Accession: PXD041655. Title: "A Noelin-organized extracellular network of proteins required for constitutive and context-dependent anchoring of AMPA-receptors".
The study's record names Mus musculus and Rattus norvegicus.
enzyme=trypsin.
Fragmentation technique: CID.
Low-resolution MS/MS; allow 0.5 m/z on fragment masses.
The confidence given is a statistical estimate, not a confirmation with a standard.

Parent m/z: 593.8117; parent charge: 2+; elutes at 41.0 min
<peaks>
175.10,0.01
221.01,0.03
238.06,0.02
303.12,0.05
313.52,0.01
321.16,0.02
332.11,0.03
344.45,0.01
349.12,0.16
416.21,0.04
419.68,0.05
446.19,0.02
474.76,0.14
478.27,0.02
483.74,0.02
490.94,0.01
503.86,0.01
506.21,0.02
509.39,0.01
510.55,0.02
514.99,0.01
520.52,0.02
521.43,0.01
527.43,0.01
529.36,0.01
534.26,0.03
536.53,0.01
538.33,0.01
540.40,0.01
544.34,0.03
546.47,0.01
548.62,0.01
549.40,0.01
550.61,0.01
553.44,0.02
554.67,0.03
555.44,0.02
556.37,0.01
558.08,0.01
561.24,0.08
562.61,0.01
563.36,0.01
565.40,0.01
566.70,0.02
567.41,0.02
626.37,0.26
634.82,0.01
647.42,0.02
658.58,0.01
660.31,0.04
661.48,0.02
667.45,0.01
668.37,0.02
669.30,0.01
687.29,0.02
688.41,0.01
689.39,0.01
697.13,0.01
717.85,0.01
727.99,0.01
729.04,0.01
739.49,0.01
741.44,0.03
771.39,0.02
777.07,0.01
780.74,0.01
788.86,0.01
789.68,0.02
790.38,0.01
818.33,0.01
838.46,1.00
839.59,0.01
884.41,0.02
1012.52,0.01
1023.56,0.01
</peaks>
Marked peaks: 303.12 -> y2 | 416.21 -> y3 | 626.37 -> y5 | 741.44 -> y6 | 838.46 -> y7 | 419.68 -> y7(2+) | 483.74 -> y8(2+) | 221.01 -> b2 | 349.12 -> b3 | 561.24 -> b5 | 771.39 -> b7 | 884.41 -> b8 | 474.76 -> y8-H2O(2+) | 332.11 -> b3-NH3 | 839.59 -> y7 M+1
Interpretation: YGQPDPLLQR
Estimated probability: 99%
Chemical formula: C53H83N15O16; Calculated mass: 1185.6142 Da; Share of listed intensity explained: 68%; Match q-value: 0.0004; Neutral mass: 1185.609 Da